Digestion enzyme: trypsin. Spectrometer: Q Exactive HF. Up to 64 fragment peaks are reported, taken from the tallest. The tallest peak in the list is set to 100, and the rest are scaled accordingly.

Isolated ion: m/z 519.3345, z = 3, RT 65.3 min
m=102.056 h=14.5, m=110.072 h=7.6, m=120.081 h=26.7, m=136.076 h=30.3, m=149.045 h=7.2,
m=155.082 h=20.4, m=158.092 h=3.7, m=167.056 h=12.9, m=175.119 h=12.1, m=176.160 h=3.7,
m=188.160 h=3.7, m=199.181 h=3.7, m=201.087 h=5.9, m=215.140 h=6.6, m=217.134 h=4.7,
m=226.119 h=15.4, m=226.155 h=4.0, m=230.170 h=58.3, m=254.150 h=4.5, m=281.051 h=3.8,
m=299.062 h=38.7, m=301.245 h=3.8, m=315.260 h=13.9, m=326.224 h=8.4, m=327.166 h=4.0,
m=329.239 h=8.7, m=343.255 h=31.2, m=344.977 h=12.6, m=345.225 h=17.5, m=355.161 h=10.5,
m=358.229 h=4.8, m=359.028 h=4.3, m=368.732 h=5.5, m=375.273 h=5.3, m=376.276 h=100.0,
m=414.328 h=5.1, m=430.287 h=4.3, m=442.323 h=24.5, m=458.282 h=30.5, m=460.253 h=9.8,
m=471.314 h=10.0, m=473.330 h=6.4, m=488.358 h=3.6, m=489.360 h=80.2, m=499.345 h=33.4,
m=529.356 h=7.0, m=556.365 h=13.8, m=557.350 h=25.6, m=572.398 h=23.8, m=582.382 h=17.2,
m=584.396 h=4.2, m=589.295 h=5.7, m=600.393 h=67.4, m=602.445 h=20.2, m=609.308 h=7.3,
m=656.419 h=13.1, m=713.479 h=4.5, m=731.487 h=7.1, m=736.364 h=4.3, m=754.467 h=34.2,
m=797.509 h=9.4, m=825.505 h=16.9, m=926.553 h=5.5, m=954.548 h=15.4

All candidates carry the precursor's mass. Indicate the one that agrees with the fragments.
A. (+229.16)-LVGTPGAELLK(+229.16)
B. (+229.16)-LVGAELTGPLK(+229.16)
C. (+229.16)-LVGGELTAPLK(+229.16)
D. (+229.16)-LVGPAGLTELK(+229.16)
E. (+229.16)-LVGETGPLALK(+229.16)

Option A: (+229.16)-LVGTPGAELLK(+229.16). Count the b and y ions that match: 11 for A, 5 for B, 6 for C, 5 for D and 5 for E.

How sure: 0.99
Identified fragments:
y1	376.276
y2	489.360
y3	602.445
y4	731.487
b1	343.255
b2	442.323
b3	499.345
b4	600.393
b6	754.467
b7	825.505
b8	954.548
y4-H2O	713.479
b4-H2O	582.382
a1	315.260
a2	414.328
a4	572.398
a7	797.509
a8	926.553
int(PG)	155.082
int(AE)	201.087
int(PGA)	226.119
int(TPGA)	327.166
int(PGAE)	355.161
imm(E)	102.056
tag ion	230.170